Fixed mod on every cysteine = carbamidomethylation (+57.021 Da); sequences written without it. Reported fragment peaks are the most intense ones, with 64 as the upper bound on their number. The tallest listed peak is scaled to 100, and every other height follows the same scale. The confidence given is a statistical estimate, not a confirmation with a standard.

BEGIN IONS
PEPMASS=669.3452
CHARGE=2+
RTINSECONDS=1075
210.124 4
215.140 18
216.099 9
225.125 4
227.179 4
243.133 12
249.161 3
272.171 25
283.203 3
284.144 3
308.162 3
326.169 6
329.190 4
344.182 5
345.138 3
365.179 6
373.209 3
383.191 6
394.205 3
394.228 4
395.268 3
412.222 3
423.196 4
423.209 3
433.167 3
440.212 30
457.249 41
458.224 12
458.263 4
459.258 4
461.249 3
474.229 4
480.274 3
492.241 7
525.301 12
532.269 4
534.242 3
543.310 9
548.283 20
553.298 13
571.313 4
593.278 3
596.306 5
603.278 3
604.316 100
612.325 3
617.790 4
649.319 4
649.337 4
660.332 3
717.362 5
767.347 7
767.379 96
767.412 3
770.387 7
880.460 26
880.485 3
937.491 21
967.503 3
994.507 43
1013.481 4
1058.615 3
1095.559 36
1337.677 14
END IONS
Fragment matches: 215.140 a2, 216.099 internal TGG, 225.125 b2-H2O, 243.133 b2, 272.171 y2, 326.169 b3-H2O, 344.182 b3, 383.191 b4-H2O, 440.212 b5-H2O, 457.249 y4, 458.224 b5, 543.310 a6, 548.283 y10++, 553.298 b6-H2O, 571.313 b6, 596.306 y11-NH3++, 604.316 y5, 660.332 p-H2O++, 767.379 y6, 880.460 y7, 937.491 y8, 994.507 y9, 1095.559 y10, 1337.677 p
Leading candidate: ELTGGLYFGQPR
Confidence: near certain
Other candidates: none found
Modifications: none
Monoisotopic mass: 1336.6776 Da
Error: -1.3 ppm
Bonds covered: 8 of 11
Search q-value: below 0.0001
Protein's organism: Akkermansia muciniphila
Precursor neutral mass: 1336.676 Da
Stretches of unproven order: E1-L2, G9-Q10, P11-R12

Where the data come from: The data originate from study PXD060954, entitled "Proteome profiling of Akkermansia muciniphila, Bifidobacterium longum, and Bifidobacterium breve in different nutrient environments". The analysed material came from Akkermansia muciniphila ATCC BAA-835. Recorded for this sample: strain: ATCC BAA-835; treatment: monoculture; medium: BHI base medium; material: cell pellet; time: 24 h. The protein sample was treated with trypsin for digestion. These spectra were measured on timsTOF Pro.